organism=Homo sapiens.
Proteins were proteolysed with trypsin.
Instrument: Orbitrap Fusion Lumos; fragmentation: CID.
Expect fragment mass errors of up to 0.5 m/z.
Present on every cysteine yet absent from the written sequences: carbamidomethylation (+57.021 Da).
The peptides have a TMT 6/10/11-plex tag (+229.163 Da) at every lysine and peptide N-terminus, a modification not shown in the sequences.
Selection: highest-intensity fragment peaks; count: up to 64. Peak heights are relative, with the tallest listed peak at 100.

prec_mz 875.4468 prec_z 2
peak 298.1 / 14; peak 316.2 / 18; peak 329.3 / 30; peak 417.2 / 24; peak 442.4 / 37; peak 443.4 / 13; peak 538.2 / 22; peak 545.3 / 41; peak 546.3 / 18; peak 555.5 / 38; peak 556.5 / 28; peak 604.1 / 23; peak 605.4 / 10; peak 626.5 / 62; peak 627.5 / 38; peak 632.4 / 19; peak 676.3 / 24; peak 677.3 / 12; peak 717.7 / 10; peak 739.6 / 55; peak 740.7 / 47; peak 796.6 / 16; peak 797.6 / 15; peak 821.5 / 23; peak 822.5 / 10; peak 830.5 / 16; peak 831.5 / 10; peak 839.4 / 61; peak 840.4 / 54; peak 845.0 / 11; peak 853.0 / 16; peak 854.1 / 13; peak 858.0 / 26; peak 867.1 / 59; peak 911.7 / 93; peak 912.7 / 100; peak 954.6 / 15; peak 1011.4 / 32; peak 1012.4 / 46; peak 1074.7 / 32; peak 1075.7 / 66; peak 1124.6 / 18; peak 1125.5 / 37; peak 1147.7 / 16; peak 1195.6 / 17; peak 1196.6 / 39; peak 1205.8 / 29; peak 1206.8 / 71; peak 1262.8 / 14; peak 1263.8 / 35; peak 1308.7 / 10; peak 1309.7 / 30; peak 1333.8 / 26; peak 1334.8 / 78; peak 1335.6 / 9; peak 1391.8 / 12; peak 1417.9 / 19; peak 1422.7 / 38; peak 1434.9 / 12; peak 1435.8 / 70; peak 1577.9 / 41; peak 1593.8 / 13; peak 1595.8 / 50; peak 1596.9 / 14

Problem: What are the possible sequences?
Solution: VILALGDYMGATCH [confident]

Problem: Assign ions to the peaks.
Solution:
y2-H2O+: 298.1
y2+: 316.2
b1+: 329.3
y3+: 417.2
b2+: 442.4
b2+ isotope: 443.4
y5+: 545.3
y5+ isotope: 546.3
b3+: 555.5
b4+: 626.5
y6+: 676.3
y6+ isotope: 677.3
b5+: 739.6
b6+: 796.6
y7+: 839.4
b7+: 911.7
y9+: 1011.4
b8+: 1074.7
y10+: 1124.6
y11+: 1195.6
b9+: 1205.8
b10+: 1262.8
y12+: 1308.7
b11+: 1333.8
b12+: 1434.9

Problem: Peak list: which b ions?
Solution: b1, b2, b3, b4, b5, b6, b7, b8, b9, b10, b11 and b12.

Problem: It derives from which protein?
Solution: Eukaryotic initiation factor 4A-II (EIF4A2, Q14240), residues 120 to 133.

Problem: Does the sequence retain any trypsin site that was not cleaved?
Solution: It has none.